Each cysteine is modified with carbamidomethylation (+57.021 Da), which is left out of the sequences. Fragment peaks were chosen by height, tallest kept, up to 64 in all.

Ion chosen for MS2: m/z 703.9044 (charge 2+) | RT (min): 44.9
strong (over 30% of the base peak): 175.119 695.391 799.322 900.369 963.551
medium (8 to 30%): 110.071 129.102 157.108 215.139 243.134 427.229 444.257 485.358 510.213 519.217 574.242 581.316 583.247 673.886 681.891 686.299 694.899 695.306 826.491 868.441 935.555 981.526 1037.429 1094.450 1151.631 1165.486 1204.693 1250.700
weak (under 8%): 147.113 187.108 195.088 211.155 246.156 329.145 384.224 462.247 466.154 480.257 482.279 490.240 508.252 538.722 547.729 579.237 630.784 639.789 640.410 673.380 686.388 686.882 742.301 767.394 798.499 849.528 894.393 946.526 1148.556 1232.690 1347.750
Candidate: RVGIITWHPTAR, 99%
Modified residues: none; Formula: C64H103N21O15; Theoretical neutral mass: 1405.7943 Da; Precursor mass error: -0.0 ppm; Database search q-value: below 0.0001; Organism: Mus musculus; Observed mass: 1405.794 Da
What each peak is: 695.391 (precursor-NH3++), 963.551 (b8), 175.119 (y1), 110.071 (immonium H), 1250.700 (y11), 215.139 (int(IT)), 427.229 (y4-NH3), 1151.631 (y10), 694.899 (precursor-H2O++), 935.555 (a8), 444.257 (y4), 868.441 (y7), 1204.693 (a11), 981.526 (y8), 826.491 (b7), 157.108 (y1-H2O), 581.316 (y5), 482.279 (b8++), 798.499 (a7), 1232.690 (b11), 640.410 (b6), 946.526 (b8-NH3), 246.156 (y2), 767.394 (y6)

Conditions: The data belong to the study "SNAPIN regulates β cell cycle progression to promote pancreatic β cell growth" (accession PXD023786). Sample origin: Mus musculus. Experimental condition: strain: Min6; material: pancreatic beta cell line cells; treatment: anti-Flag pull-down; extract: Flag immunoprecipitation eluate. The protease used was trypsin. Fragmentation was carried out by HCD, with Orbitrap Fusion Lumos as the instrument.